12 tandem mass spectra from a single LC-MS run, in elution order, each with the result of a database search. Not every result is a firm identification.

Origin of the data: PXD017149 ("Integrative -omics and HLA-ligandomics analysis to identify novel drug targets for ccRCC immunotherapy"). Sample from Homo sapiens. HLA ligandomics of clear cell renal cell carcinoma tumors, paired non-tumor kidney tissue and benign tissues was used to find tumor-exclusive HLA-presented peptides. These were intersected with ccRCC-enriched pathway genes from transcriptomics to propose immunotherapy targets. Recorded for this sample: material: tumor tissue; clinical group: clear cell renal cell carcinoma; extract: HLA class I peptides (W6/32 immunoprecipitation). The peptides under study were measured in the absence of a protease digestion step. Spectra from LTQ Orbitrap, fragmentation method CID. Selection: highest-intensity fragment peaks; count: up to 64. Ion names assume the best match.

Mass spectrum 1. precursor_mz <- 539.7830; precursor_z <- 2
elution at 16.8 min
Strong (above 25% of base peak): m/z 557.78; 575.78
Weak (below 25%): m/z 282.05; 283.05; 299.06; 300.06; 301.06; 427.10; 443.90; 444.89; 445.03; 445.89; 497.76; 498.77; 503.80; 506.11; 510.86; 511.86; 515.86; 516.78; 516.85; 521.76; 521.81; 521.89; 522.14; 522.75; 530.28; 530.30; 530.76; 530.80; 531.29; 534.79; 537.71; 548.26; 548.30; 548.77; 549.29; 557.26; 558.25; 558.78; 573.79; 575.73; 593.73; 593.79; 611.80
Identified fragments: no ion series assigned
Best match: no peptide assigned
Measured neutral mass: 1077.551 Da

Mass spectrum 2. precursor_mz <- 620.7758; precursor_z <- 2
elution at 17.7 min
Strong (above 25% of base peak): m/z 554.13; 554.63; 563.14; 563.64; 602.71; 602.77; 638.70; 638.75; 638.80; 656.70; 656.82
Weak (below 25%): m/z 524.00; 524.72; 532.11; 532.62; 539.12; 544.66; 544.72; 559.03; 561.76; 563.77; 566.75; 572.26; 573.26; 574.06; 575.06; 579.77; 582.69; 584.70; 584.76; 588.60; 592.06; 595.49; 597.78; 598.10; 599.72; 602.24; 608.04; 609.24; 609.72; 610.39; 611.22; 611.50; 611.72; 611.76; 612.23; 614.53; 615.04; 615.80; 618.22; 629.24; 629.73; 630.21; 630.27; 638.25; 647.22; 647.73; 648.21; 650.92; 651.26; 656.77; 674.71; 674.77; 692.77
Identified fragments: no ion series assigned
Best match: no peptide assigned
Measured neutral mass: 1239.537 Da

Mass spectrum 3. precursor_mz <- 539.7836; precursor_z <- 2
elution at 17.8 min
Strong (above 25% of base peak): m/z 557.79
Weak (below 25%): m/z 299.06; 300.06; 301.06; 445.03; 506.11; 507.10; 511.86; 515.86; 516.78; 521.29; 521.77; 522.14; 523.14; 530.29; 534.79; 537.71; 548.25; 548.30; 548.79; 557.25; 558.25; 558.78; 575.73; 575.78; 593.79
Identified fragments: no ion series assigned
Best match: unidentified
Measured neutral mass: 1077.553 Da

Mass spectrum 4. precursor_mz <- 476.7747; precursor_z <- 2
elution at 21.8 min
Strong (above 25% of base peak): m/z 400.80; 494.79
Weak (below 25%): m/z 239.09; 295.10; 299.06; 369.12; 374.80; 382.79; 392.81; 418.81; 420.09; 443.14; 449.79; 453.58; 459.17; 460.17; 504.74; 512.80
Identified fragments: no ion series assigned
Best match: unassigned
Measured neutral mass: 951.535 Da

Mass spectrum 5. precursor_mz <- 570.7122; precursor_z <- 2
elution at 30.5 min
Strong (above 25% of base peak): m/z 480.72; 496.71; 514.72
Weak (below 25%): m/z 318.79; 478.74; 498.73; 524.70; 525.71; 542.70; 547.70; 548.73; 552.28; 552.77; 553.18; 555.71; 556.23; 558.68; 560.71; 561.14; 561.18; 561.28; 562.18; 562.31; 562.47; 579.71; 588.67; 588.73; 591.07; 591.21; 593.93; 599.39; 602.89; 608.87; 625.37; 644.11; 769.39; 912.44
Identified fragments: no ion series assigned
Best match: unknown
Measured neutral mass: 1139.410 Da

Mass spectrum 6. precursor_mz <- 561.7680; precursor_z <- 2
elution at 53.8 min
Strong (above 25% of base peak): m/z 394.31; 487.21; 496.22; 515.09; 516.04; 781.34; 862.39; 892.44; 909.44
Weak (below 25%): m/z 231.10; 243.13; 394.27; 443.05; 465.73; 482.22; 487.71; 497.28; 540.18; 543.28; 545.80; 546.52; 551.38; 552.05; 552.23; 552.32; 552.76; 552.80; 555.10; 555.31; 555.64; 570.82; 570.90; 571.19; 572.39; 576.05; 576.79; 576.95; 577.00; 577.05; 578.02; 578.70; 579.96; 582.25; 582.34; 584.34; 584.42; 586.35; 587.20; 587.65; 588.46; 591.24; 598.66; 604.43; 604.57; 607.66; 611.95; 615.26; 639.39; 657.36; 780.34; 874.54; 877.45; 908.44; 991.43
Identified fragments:
892.44 → y7
231.10 → b2
862.39 → b7
991.43 → b8
496.22 → b8 2+
243.13 → y2-H2O
487.21 → b8-H2O 2+
487.71 → b8-NH3 2+
552.76 → precursor-H2O 2+
Best match: TEMMRNVEL [outside chance]
Measured neutral mass: 1121.521 Da

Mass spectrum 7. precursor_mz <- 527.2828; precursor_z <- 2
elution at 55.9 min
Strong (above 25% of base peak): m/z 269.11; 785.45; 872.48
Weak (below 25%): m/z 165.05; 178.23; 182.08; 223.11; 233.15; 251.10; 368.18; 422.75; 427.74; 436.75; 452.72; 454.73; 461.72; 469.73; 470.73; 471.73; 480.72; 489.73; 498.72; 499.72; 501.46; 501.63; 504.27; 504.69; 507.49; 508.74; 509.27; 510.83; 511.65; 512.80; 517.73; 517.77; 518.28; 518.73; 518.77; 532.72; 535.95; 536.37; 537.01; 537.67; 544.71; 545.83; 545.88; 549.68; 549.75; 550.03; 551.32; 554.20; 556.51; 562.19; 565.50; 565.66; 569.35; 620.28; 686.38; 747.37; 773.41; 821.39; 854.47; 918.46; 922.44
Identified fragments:
182.08 → y1
269.11 → y2
368.18 → y3
686.38 → b6
785.45 → b7
872.48 → b8
436.75 → b8 2+
251.10 → y2-H2O
854.47 → b8-H2O
427.74 → b8-H2O 2+
518.28 → precursor-H2O 2+
518.77 → precursor-NH3 2+
Best match: SLRDTLVSY [favoured]
Measured neutral mass: 1052.551 Da

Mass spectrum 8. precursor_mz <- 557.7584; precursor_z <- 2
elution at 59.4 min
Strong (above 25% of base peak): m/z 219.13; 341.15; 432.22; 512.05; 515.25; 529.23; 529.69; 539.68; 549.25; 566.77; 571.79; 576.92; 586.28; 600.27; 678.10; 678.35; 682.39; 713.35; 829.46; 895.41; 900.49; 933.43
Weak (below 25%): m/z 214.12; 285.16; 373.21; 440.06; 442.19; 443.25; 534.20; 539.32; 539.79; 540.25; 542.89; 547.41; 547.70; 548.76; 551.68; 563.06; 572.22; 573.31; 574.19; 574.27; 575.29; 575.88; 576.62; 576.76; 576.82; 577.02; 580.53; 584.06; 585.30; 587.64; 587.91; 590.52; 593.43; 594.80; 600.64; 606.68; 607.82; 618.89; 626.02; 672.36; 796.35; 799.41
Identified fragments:
529.23 → y4
600.27 → y5
713.35 → y6
515.25 → b5
586.28 → b6
933.43 → b9
548.76 → precursor-H2O 2+
Best match: GQSEIASM[+15.9949]LY [secure]
Precursor error: +0.9 ppm
Explained intensity: 20%
Measured neutral mass: 1113.502 Da
Residues the ladder does not order: G1-E4, S7-L9

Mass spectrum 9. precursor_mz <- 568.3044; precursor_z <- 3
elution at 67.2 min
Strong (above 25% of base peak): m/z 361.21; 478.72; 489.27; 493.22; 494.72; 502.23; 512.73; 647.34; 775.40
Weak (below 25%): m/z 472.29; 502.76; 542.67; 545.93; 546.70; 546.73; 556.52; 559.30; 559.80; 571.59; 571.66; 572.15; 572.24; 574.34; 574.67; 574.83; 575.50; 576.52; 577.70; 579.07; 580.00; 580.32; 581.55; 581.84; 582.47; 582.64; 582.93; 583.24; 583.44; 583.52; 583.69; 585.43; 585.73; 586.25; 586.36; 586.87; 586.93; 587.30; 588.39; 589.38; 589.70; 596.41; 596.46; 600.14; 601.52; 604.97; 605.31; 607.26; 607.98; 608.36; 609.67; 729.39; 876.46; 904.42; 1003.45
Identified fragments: no ion series assigned
Best match: no reliable match
Measured neutral mass: 1701.891 Da

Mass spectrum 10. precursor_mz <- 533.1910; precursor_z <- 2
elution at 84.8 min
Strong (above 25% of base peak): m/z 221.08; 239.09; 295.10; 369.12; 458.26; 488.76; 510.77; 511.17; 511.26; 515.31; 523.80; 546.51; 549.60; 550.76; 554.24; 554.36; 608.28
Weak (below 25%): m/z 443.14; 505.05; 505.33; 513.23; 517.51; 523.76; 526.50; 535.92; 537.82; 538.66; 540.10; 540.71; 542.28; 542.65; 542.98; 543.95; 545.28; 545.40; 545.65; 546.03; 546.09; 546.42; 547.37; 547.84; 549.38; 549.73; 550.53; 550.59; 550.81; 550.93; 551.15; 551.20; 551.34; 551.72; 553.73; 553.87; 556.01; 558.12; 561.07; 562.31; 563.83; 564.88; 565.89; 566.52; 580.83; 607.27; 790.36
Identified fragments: no ion series assigned
Best match: unidentified
Measured neutral mass: 1064.367 Da

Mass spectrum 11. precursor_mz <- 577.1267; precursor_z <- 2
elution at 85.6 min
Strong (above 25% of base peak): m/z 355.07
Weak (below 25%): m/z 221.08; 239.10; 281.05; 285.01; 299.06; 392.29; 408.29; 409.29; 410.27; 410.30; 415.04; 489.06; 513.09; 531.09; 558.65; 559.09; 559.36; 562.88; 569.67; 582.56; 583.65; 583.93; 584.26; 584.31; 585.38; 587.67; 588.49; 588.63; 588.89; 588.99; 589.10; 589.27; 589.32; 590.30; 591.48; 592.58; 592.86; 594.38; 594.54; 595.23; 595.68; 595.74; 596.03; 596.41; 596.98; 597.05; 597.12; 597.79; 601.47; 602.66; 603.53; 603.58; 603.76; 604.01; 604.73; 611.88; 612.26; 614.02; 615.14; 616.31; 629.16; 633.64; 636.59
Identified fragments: no ion series assigned
Best match: not identified
Measured neutral mass: 1152.239 Da

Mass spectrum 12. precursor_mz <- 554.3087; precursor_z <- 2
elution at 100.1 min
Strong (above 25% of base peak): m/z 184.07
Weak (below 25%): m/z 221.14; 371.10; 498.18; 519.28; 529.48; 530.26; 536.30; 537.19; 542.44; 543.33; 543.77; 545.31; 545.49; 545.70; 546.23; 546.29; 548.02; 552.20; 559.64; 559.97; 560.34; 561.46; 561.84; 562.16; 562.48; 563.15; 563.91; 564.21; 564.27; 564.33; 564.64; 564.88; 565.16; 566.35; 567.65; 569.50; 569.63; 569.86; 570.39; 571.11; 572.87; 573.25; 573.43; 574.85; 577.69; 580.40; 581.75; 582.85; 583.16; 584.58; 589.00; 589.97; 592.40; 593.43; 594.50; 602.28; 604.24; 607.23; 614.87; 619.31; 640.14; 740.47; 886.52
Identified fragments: no ion series assigned
Best match: no confident match
Measured neutral mass: 1106.603 Da